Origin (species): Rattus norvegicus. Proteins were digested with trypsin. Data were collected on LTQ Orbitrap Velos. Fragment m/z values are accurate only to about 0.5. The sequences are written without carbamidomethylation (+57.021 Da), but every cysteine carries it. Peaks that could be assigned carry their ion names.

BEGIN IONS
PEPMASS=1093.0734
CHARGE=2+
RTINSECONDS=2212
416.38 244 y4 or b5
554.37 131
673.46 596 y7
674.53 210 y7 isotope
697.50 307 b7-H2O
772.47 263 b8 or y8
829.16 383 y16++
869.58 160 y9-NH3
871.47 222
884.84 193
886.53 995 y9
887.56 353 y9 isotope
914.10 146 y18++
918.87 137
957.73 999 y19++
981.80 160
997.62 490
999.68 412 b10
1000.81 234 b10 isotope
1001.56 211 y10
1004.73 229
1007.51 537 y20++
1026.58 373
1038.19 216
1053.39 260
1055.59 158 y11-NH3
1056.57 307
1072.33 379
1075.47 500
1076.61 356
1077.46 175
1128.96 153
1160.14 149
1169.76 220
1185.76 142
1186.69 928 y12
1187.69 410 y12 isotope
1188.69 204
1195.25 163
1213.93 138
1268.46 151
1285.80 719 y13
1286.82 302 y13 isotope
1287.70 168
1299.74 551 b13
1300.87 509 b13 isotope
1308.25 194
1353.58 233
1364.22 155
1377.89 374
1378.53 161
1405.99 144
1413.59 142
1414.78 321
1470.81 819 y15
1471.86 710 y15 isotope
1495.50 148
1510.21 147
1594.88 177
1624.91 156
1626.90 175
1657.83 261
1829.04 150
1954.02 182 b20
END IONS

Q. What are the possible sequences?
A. {"ATVSGLWGKVNADNVGAEALGR": "99%"}

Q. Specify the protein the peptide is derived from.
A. Hemoglobin subunit beta-2 (P11517), residues 10 to 31.

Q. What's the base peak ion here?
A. The peak at m/z 957.73 comes from y19++, that is, the last 19 residues (SGLWGKVNADNVGAEALGR), charge 2+.

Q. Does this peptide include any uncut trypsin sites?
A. Yes, 1: after K9.

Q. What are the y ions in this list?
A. y7, y9, y10, y12, y13, y15, y16, y18, y19 and y20.